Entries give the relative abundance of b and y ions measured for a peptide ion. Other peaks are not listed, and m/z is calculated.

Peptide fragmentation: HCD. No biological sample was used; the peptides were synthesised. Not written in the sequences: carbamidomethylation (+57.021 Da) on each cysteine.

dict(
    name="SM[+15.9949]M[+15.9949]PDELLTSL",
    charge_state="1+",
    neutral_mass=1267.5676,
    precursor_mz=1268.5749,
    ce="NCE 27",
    msms=[
    (382.110,31,"b(3)"),
    (723.232,39,"b(6)"),
    (836.316,100,"b(7)"),
    (887.472,44,"y(8)"),
    (949.401,81,"b(8)"),
    (1034.507,21,"y(9)"),
    (1050.448,38,"b(9)")
]
)

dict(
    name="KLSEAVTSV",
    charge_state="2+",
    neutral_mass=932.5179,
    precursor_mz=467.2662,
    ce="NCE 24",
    msms=[
    (118.086,39,"y(1)"),
    (205.118,100,"y(2)"),
    (242.186,3,"b(2)"),
    (306.166,33,"y(3)"),
    (314.687,5,"b(6)++"),
    (329.218,2,"b(3)"),
    (365.211,9,"b(7)++"),
    (405.234,3,"y(4)"),
    (408.727,1,"b(8)++"),
    (458.261,14,"b(4)"),
    (476.271,1,"y(5)"),
    (529.298,17,"b(5)"),
    (628.366,80,"b(6)"),
    (729.414,88,"b(7)"),
    (816.446,61,"b(8)")
]
)

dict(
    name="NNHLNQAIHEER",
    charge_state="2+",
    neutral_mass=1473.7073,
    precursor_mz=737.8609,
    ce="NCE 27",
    msms=[
    (175.119,20,"y(1)"),
    (304.162,25,"y(2)"),
    (366.152,38,"b(3)"),
    (433.204,14,"y(3)"),
    (479.236,18,"b(4)"),
    (570.263,41,"y(4)"),
    (623.818,100,"y(10)++"),
    (680.839,23,"y(11)++"),
    (683.347,20,"y(5)"),
    (721.338,15,"b(6)"),
    (754.384,13,"y(6)"),
    (792.375,14,"b(7)"),
    (882.443,11,"y(7)"),
    (905.459,20,"b(8)"),
    (996.486,73,"y(8)"),
    (1042.518,15,"b(9)"),
    (1109.570,42,"y(9)"),
    (1171.560,10,"b(10)"),
    (1246.629,13,"y(10)")
]
)

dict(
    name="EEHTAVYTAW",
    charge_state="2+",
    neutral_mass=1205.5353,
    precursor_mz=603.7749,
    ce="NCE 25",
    msms=[
    (205.097,100,"y(1)"),
    (276.134,37,"y(2)"),
    (377.182,6,"y(3)"),
    (396.151,4,"b(3)"),
    (466.211,6,"b(8)++"),
    (497.199,4,"b(4)"),
    (501.730,2,"b(9)++"),
    (540.245,6,"y(4)"),
    (568.236,15,"b(5)"),
    (639.314,3,"y(5)"),
    (667.305,40,"b(6)"),
    (830.368,25,"b(7)"),
    (931.416,29,"b(8)"),
    (1002.453,49,"b(9)")
]
)

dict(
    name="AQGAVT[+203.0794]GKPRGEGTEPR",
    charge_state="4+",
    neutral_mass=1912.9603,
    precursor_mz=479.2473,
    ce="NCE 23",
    msms=[
    (200.103,80,"b(2)"),
    (257.124,10,"b(3)"),
    (272.172,48,"y(2)"),
    (328.162,7,"b(4)"),
    (427.230,4,"b(5)"),
    (499.754,9,"y(9)++"),
    (553.288,3,"y(14)+++"),
    (559.283,66,"y(5)"),
    (563.802,2,"y(10)++"),
    (572.295,100,"y(15)+++"),
    (592.313,15,"y(11)++"),
    (614.982,7,"y(16)+++")
]
)

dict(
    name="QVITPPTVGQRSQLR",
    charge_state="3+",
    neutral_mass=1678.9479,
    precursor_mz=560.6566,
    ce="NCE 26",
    msms=[
    (228.134,10,"b(2)"),
    (341.218,2,"b(3)"),
    (442.266,1,"b(4)"),
    (571.325,12,"y(10)++"),
    (619.852,100,"y(11)++"),
    (670.376,47,"y(12)++"),
    (726.918,72,"y(13)++"),
    (776.452,3,"y(14)++")
]
)

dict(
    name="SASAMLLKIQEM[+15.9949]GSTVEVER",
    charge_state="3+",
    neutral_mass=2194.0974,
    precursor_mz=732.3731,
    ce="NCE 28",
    msms=[
    (159.076,3,"b(2)"),
    (175.119,2,"y(1)"),
    (246.108,2,"b(3)"),
    (631.341,2,"y(5)"),
    (732.389,100,"y(6)"),
    (761.383,4,"y(13)++"),
    (817.925,5,"y(14)++"),
    (874.467,8,"y(15)++"),
    (876.442,3,"y(8)"),
    (939.987,6,"y(16)++"),
    (975.505,3,"y(17)++"),
    (1019.021,3,"y(18)++"),
    (1280.579,2,"y(11)")
]
)